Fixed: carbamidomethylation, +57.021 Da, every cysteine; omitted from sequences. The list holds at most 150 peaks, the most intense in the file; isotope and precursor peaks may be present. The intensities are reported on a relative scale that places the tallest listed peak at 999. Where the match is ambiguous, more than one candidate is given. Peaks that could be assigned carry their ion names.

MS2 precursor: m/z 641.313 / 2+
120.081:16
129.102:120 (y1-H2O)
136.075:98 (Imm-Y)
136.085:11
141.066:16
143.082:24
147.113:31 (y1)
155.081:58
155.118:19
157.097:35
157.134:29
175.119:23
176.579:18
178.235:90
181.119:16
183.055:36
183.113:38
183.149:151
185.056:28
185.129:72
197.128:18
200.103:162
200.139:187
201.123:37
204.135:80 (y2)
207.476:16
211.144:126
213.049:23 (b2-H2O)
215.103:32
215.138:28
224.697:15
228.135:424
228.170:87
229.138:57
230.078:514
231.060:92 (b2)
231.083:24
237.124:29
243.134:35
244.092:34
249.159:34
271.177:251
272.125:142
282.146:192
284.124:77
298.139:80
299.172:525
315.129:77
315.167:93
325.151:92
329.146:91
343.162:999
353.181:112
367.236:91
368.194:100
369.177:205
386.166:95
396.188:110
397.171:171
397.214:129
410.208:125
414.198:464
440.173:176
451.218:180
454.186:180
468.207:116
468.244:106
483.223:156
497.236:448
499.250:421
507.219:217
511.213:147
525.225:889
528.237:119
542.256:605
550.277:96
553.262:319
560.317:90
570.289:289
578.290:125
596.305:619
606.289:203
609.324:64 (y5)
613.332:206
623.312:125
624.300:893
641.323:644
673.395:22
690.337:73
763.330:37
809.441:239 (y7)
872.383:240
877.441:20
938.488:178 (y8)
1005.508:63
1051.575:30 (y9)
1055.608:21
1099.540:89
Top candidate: DDLESLELYGK
Certainty: 90%
Calculated mass: 1280.6136 Da | Intensity explained: 6% | Cleavages seen: 6 of 10 | From protein: Vesicle transport protein SEC20 (LOC113504597, A0A7E5WPZ0) | Protein's organism: Trichoplusia ni | Precursor neutral mass: 1280.611 Da | Order not fixed by the main ion series: S5-L6, E7-Y9

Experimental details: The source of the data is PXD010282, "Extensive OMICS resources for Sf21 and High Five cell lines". Species in the dataset: Spodoptera frugiperda and Trichoplusia ni. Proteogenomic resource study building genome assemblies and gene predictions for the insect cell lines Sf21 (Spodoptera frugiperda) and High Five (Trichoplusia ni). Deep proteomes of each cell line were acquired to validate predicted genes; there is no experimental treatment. Recorded for this sample: strain: High Five; material: cells; extract: tryptic peptides, high pH reversed-phase prefractionated; method: MaxQuant Andromeda peak list, HCD FTMS. Peptides were produced with trypsin as the protease. Peaks come from MaxQuant's processed lists, in which most multiply charged fragments are given as 1+.